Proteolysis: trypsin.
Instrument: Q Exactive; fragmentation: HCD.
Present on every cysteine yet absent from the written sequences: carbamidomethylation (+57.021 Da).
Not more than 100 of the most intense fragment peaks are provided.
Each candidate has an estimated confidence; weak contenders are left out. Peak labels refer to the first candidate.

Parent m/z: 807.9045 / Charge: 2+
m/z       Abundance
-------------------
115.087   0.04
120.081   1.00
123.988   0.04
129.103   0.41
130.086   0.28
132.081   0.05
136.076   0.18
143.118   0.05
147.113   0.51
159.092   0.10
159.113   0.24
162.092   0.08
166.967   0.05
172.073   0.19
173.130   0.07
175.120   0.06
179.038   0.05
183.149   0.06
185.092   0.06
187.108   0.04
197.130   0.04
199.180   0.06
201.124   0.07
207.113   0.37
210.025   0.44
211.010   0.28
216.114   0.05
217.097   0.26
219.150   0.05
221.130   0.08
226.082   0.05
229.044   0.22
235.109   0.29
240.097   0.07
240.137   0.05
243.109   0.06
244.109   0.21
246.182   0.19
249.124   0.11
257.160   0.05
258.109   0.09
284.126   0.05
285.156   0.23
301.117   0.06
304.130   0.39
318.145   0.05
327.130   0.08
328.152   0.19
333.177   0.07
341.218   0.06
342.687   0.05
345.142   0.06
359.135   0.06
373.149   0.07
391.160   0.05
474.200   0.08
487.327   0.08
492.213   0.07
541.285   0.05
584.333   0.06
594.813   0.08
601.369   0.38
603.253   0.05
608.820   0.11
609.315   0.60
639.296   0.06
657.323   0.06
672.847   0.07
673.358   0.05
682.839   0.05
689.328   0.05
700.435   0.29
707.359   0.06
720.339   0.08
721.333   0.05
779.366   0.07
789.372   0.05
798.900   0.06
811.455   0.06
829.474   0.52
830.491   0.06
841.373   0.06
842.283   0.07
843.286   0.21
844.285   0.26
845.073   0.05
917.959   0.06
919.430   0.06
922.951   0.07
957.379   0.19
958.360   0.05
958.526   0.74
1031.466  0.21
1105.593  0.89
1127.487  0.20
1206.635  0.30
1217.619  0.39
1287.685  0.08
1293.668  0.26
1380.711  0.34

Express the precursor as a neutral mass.
Evaluating 2 × (m/z − 1.00728) gives 1613.794 Da.

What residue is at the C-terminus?
Residue: lysine (K).

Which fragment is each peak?
120.081: Imm-F | 129.103: y1-H2O | 130.086: y1-NH3 | 147.113: y1 | 207.113: a2 | 217.097: b2-H2O | 221.130: internal TF-CO | 235.109: b2 | 243.109: internal NQ | 246.182: y2 | 249.124: internal TF | 304.130: b3-H2O | 341.218: internal QLV | 391.160: b4-H2O | 487.327: y4 | 492.213: b5-H2O | 584.333: y5-NH3 | 594.813: y10-H2O(2+) | 601.369: y5 | 700.435: y6 | 798.900: precursor-H2O(2+) | 829.474: y7 | 958.526: y8 | 1105.593: y9 | 1206.635: y10 | 1293.668: y11 | 1380.711: y12

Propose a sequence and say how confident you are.
FSSSTFEQ(+0.98)VNQLVK
Conf.: 0.99
Alternative assignments: n/a

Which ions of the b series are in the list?
b2.

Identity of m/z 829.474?
The ion y7 accounts for m/z 829.474: the last 7 residues (QVNQLVK), charge 1+.

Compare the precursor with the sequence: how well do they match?
Theoretical m/z 807.9041; mass error +0.5 ppm.